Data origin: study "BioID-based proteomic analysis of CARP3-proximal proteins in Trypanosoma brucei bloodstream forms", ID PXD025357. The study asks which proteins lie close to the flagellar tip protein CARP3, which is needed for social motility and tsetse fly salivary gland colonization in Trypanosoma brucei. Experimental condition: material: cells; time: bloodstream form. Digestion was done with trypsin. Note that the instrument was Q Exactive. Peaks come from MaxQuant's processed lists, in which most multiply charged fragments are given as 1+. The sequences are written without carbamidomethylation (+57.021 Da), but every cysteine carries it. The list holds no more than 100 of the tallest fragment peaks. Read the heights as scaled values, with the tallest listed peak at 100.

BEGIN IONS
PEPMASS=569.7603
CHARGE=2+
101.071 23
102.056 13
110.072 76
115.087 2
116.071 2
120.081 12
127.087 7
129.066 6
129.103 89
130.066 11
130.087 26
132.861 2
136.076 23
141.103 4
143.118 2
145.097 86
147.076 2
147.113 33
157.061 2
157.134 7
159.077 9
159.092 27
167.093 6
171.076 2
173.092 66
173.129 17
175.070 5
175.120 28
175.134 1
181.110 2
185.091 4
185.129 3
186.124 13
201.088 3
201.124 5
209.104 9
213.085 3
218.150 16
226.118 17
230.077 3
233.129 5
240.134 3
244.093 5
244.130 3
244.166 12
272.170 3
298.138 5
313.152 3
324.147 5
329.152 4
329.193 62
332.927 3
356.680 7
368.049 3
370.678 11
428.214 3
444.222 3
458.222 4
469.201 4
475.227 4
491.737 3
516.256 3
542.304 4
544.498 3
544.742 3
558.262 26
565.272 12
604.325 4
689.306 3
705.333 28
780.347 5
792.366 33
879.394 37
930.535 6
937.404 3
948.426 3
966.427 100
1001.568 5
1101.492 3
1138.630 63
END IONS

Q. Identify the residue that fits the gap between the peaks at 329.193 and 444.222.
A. The difference is 115.029, which corresponds to aspartate (D), residue mass 115.027.

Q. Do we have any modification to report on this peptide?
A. No.

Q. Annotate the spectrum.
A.
y1 +R: 175.120
y2 +P: 272.170
y3 +G: 329.193
y4 +D: 444.222
y5 +N: 558.262
y6 +F: 705.333
y7 +S: 792.366
y8 +S: 879.394
y9 +S: 966.427
b2 +TA: 173.092
y9-H2O: 948.426
a2: 145.097
internal SS-CO: 147.076
internal SS-H2O: 157.061
internal AS: 159.077
internal SS: 175.070
internal ND: 230.077
imm(F): 120.081

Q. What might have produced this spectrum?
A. TASSSFNDGPR
Match confidence: 0.99
Not ruled out: nothing close

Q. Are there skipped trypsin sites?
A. There are none.

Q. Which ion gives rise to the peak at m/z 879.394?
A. m/z 879.394 = y8; the last 8 residues (SSFNDGPR), charge 1+.

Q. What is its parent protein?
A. Vacuolar transporter chaperone complex subunit 1 (VTC1, Q57UM0), residues 168 to 178.